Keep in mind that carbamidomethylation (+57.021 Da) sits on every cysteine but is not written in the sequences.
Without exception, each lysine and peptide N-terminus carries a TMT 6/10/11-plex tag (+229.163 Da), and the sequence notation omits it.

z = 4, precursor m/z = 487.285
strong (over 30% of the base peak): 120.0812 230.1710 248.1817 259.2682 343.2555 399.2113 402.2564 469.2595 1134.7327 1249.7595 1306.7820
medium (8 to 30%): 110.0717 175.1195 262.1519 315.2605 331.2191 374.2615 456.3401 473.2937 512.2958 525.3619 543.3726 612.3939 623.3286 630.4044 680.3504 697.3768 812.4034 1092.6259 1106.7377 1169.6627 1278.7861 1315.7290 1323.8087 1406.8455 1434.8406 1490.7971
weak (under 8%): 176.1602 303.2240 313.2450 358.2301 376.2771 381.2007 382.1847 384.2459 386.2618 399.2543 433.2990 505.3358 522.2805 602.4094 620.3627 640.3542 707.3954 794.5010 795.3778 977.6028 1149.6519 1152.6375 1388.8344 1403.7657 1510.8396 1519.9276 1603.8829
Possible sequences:
  LLSSFKN[Deamidated]GQIHSR [confident]
Modifications: deamidation on N7
Calculated mass: 1945.1151 Da
Backbone bonds with an ion: 12 of 12
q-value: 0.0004
Fragment assignments: tag ion at 230.1710, y_3 at 399.2113, b_7 at 1249.7595, b_6 at 1134.7327, immonium F at 120.0812, b_8 at 1306.7820, b_1 at 343.2555, b_4 at 630.4044, b_2 at 456.3401, b_9 at 1434.8406, a_9 at 1406.8455, b_3 at 543.3726, y_6 at 697.3768, y_4 at 512.2958, y_2 at 262.1519, b_4-H2O at 612.3939, y_7 at 812.4034, immonium H at 110.0717, y_8 at 1169.6627, a_6 at 1106.7377, a_8 at 1278.7861, b_3-H2O at 525.3619, y_1 at 175.1195, a_1 at 315.2605, y_6-NH3 at 680.3504, y_5-NH3 at 623.3286, internal KN[Deamidated] at 473.2937, y_11 at 1490.7971, y_3-NH3 at 382.1847, a_4 at 602.4094, y_8-NH3 at 1152.6375, y_7-NH3 at 795.3778, y_3-H2O at 381.2007, y_5 at 640.3542, y_10 at 1403.7657, y_12 at 1603.8829, internal FKN[Deamidated] at 620.3627, internal SFKN[Deamidated] at 707.3954, internal FK at 505.3358

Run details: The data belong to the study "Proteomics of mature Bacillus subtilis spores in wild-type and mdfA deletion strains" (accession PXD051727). The material is from Bacillus subtilis PY79. Sample conditions: strain: PY79; material: mature spores; extract: high pH reversed-phase peptide fraction; fraction: 8. Protein cleavage by trypsin. Data acquired on Orbitrap Fusion.